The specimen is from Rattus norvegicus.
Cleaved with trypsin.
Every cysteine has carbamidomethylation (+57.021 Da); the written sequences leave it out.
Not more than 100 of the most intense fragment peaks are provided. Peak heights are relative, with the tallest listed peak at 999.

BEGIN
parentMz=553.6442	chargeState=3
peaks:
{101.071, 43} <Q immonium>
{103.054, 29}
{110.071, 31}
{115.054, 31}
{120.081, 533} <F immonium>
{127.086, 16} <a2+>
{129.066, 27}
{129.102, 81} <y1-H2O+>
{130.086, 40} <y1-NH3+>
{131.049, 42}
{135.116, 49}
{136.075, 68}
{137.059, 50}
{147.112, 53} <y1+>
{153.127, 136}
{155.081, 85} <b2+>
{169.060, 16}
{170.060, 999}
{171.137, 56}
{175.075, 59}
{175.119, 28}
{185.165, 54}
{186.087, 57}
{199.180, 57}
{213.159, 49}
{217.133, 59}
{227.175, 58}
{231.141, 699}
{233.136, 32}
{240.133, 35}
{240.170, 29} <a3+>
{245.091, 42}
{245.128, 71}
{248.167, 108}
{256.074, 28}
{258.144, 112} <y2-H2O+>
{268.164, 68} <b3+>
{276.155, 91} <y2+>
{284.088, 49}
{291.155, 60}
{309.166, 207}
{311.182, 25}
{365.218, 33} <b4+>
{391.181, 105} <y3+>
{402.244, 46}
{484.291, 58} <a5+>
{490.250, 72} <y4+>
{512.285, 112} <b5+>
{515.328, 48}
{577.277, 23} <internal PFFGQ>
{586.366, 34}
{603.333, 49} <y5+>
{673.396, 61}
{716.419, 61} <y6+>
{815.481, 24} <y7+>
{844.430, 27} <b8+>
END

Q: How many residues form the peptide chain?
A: The peptide is 15 residues long.

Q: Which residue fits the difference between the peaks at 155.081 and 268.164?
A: With a residue mass of 113.084, leucine or isoleucine (L/I) matches the gap of 113.083.

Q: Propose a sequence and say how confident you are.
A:
- PGLPFFGQVLLVDEK (confidence 99%)

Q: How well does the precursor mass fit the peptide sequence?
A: Calc. m/z 553.6433, error +1.7 ppm.